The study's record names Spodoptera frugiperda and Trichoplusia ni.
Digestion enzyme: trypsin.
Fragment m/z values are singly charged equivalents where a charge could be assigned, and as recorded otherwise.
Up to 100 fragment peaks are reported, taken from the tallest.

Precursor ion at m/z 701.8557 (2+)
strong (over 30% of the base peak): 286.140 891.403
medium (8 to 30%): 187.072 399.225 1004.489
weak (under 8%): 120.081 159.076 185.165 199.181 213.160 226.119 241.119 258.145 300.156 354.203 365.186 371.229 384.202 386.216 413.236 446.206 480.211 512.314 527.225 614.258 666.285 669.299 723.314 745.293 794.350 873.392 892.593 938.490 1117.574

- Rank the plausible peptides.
  DAVLIPAGWDSMK - near certain

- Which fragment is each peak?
  891.40: y8
286.14: b3
399.23: b4
1004.49: y9
187.07: b2
527.23: PAGWD internal
1117.57: y10
723.31: y6
873.39: y8-18
480.21: y4
159.08: a2
794.35: y7
446.21: y8^2
213.16: VL internal
614.26: PAGWDS internal
258.15: a3
365.19: y3
371.23: a4
666.29: y5
512.31: b5
185.17: VL-28 internal
226.12: PAG internal

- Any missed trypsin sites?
  Zero.

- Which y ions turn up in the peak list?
  y3, y4, y5, y6, y7, y8, y9 and y10.

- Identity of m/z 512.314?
  m/z 512.314 is due to b5, that is, the first 5 residues (DAVLI), charge 1+.

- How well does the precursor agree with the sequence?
  Since the calculated m/z is 701.8554, the error works out to +0.4 ppm.